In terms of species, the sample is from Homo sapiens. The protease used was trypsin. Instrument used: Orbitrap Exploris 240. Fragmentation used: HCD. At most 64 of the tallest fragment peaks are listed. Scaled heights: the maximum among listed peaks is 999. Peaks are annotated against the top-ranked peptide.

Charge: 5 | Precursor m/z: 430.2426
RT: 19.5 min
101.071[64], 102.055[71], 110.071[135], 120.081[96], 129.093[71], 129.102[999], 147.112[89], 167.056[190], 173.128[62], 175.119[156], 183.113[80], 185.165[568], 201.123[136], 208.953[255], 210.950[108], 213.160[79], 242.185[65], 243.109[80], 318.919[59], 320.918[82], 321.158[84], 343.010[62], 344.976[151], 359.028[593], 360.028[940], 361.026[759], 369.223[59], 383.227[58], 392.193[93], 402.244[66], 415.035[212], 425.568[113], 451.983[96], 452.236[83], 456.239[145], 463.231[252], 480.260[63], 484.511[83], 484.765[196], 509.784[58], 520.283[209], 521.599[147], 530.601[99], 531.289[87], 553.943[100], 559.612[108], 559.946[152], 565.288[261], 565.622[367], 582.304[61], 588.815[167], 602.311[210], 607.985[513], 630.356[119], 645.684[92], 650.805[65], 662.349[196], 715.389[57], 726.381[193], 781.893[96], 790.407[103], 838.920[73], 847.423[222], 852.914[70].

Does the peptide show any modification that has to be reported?
No, none.

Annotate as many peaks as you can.
Imm-Q = 101.071, Imm-E = 102.055, Imm-H = 110.071, Imm-F = 120.081, y1 = 175.119, a2 = 185.165, b2 = 213.160, y3 = 369.223, y7^2 = 456.239, y4-NH3 = 480.260, y8^2 = 520.283, y13^3 = 565.288, y13^3 isotope = 565.622, y9^2 = 588.815, y14^3 = 607.985, y15^3 = 645.684, y10^2 = 662.349, y11^2 = 726.381, y12-NH3^2 = 781.893, y12^2 = 790.407, y13-NH3^2 = 838.920, y13^2 = 847.423

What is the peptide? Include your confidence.
LVIKNQQFHKEREQPPR
Conf.: 99%

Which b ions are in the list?
b2.